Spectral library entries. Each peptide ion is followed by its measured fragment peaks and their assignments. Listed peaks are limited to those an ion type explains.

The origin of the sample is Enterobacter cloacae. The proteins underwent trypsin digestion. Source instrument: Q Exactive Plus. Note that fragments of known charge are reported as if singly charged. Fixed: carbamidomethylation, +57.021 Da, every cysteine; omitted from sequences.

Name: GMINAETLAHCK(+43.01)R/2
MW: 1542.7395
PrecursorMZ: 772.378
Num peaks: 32
110.072 8 H immonium
158.093 13 y1-17
161.075 22 a2
175.119 56 y1
186.089 15 int NA
189.070 48 b2
228.134 35 int IN
299.173 9 int INA
302.156 17 b3
315.133 7 int NAE
346.223 16 y2
470.210 14 b5-17
487.236 21 b5
489.227 12 y3-17
506.255 37 y3
613.294 15 y10-17^2+
626.291 14 y4-17
643.311 55 y4
669.837 12 y11-17^2+
678.349 10 y11^2+
697.324 20 y5-17
714.347 74 y5
763.863 36 p-17^2+
827.431 39 y6
911.468 11 y7-17
928.487 75 y7
1040.495 6 y8-17
1057.524 54 y8
1111.531 10 y9-17
1128.553 19 y9
1225.581 38 y10-17
1242.607 100 y10
Posterior probability: 90%

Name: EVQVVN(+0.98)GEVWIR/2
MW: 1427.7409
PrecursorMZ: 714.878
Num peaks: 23
101.072 20 Q immonium
102.055 5 a1
159.093 4 W immonium
175.120 16 y1
187.073 3 int GE
200.140 9 int VQ-28
201.124 18 a2
211.108 11 b2-18
228.135 14 int VQ
229.119 13 b2
288.205 4 y2
339.167 45 b3-18
357.178 32 b3
428.254 3 a4
438.237 9 b4-18
456.250 12 b4
474.285 6 y3
573.353 8 y4
759.418 31 y6
857.426 4 y7-17
874.444 100 y7
973.512 83 y8
1072.578 33 y9
Posterior probability: 99%